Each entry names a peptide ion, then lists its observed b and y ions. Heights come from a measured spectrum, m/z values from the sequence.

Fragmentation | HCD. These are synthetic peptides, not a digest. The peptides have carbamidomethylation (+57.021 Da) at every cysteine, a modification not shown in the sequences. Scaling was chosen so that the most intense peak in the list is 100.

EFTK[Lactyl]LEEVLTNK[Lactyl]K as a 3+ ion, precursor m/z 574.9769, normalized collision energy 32
147.113 (int. 13) [y(1)]
277.118 (int. 8) [b(2)]
281.663 (int. 1) [y(4)++]
289.645 (int. 5) [b(4)++]
338.205 (int. 25) [y(5)++]
346.187 (int. 2) [b(5)++]
347.229 (int. 26) [y(2)]
378.166 (int. 2) [b(3)]
410.708 (int. 2) [b(6)++]
452.261 (int. 2) [y(7)++]
461.272 (int. 33) [y(3)]
475.229 (int. 1) [b(7)++]
562.320 (int. 100) [y(4)]
578.282 (int. 11) [b(4)]
631.829 (int. 1) [b(10)++]
675.404 (int. 76) [y(5)]
691.366 (int. 13) [b(5)]
774.472 (int. 24) [y(6)]
820.409 (int. 13) [b(6)]
903.515 (int. 11) [y(7)]
949.451 (int. 16) [b(7)]
1032.557 (int. 3) [y(8)]
1048.520 (int. 3) [b(8)]

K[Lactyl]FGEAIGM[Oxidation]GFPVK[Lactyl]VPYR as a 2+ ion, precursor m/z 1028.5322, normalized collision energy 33
175.119 (int. 23) [y(1)]
338.182 (int. 3) [y(2)]
348.192 (int. 27) [b(2)]
405.213 (int. 27) [b(3)]
435.235 (int. 100) [y(3)]
534.256 (int. 17) [b(4)]
534.303 (int. 27) [y(4)]
605.293 (int. 14) [b(5)]
718.377 (int. 5) [b(6)]
734.420 (int. 22) [y(5)]
833.488 (int. 5) [y(6)]
930.541 (int. 100) [y(7)]
1077.609 (int. 13) [y(8)]
1134.631 (int. 42) [y(9)]
1281.666 (int. 7) [y(10)]
1322.645 (int. 2) [b(12)]
1338.688 (int. 38) [y(11)]
1451.771 (int. 11) [y(12)]
1522.809 (int. 8) [y(13)]
1708.873 (int. 5) [y(15)]

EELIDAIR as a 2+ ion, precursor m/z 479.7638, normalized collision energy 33
175.119 (int. 31) [y(1)]
259.092 (int. 33) [b(2)]
288.203 (int. 8) [y(2)]
294.179 (int. 4) [y(5)++]
359.240 (int. 52) [y(3)]
372.177 (int. 4) [b(3)]
474.267 (int. 100) [y(4)]
587.351 (int. 86) [y(5)]
700.435 (int. 52) [y(6)]
784.409 (int. 4) [b(7)]
829.478 (int. 4) [y(7)]

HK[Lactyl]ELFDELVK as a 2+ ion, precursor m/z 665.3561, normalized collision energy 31
147.113 (int. 90) [y(1)]
246.181 (int. 47) [y(2)]
302.171 (int. 15) [y(5)++]
338.182 (int. 100) [b(2)]
359.265 (int. 8) [y(3)]
364.192 (int. 18) [b(5)++]
421.706 (int. 1) [b(6)++]
467.225 (int. 21) [b(3)]
486.227 (int. 2) [b(7)++]
488.308 (int. 18) [y(4)]
580.309 (int. 24) [b(4)]
603.335 (int. 4) [y(5)]
727.377 (int. 18) [b(5)]
750.403 (int. 11) [y(6)]
842.404 (int. 52) [b(6)]
863.487 (int. 15) [y(7)]
971.447 (int. 59) [b(7)]
992.530 (int. 22) [y(8)]
1084.531 (int. 62) [b(8)]
1183.599 (int. 9) [b(9)]
1192.646 (int. 19) [y(9)]

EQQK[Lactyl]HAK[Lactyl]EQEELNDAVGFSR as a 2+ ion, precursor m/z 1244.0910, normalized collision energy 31
175.119 (int. 8) [y(1)]
262.151 (int. 16) [y(2)]
386.167 (int. 5) [b(3)]
466.241 (int. 100) [y(4)]
565.309 (int. 57) [y(5)]
586.283 (int. 8) [b(4)]
636.346 (int. 68) [y(6)]
723.342 (int. 24) [b(5)]
751.373 (int. 31) [y(7)]
794.379 (int. 4) [b(6)]
865.416 (int. 25) [y(8)]
951.453 (int. 22) [y(16)++]
978.500 (int. 5) [y(9)]
994.495 (int. 44) [b(7)]
1051.511 (int. 11) [y(17)++]
1107.543 (int. 35) [y(10)]
1123.538 (int. 52) [b(8)]
1236.585 (int. 31) [y(11)]
1493.687 (int. 8) [y(13)]
1509.682 (int. 5) [b(11)]
1693.803 (int. 16) [y(14)]

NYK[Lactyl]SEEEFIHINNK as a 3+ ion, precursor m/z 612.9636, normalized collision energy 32
147.113 (int. 21) [y(1)]
261.156 (int. 28) [y(2)]
278.114 (int. 21) [b(2)]
313.174 (int. 22) [y(5)++]
347.656 (int. 1) [b(5)++]
369.716 (int. 5) [y(6)++]
375.199 (int. 58) [y(3)]
412.177 (int. 1) [b(6)++]
476.698 (int. 1) [b(7)++]
478.230 (int. 53) [b(3)]
488.283 (int. 42) [y(4)]
507.772 (int. 3) [y(8)++]
565.262 (int. 2) [b(4)]
572.293 (int. 29) [y(9)++]
625.342 (int. 100) [y(5)]
636.815 (int. 10) [y(10)++]
680.331 (int. 63) [y(11)++]
731.846 (int. 1) [b(11)++]
738.426 (int. 29) [y(6)]
780.389 (int. 32) [y(12)++]
823.347 (int. 2) [b(6)]
861.920 (int. 2) [y(13)++]
885.494 (int. 25) [y(7)]
952.389 (int. 2) [b(7)]
1014.537 (int. 18) [y(8)]
1099.458 (int. 1) [b(8)]
1143.579 (int. 19) [y(9)]
1212.542 (int. 1) [b(9)]
1272.622 (int. 9) [y(10)]
1359.654 (int. 15) [y(11)]
1559.770 (int. 1) [y(12)]

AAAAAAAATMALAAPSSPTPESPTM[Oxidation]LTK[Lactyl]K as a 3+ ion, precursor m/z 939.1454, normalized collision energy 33
143.081 (int. 11) [b(2)]
147.113 (int. 57) [y(1)]
214.119 (int. 32) [b(3)]
285.156 (int. 100) [b(4)]
356.193 (int. 32) [b(5)]
497.268 (int. 12) [y(8)++]
670.352 (int. 11) [b(9)]
801.392 (int. 13) [b(10)]
1224.641 (int. 12) [b(15)]
1311.673 (int. 15) [b(16)]

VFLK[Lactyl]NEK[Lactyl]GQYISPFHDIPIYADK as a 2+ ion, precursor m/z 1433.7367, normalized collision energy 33
147.113 (int. 19) [y(1)]
247.144 (int. 32) [b(2)]
262.140 (int. 15) [y(2)]
333.177 (int. 26) [y(3)]
360.228 (int. 24) [b(3)]
496.240 (int. 57) [y(4)]
706.377 (int. 100) [y(6)]
1071.547 (int. 20) [y(9)]

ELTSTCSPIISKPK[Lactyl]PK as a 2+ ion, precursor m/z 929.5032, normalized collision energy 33
147.113 (int. 9) [y(1)]
243.134 (int. 30) [b(2)]
244.166 (int. 42) [y(2)]
344.182 (int. 11) [b(3)]
540.345 (int. 9) [y(9)++]
541.334 (int. 85) [y(4)]
669.429 (int. 24) [y(5)]
756.461 (int. 55) [y(6)]
869.545 (int. 26) [y(7)]
1079.682 (int. 100) [y(9)]
1166.714 (int. 44) [y(10)]

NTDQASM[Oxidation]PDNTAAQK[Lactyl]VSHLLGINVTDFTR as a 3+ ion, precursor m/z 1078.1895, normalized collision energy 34
175.119 (int. 100) [y(1)]
216.098 (int. 41) [b(2)]
276.167 (int. 20) [y(2)]
423.235 (int. 42) [y(3)]
852.421 (int. 35) [y(7)]
1022.527 (int. 66) [y(9)]
1135.611 (int. 33) [y(10)]
1235.140 (int. 83) [y(22)++]
1248.695 (int. 29) [y(11)]
1472.786 (int. 44) [y(13)]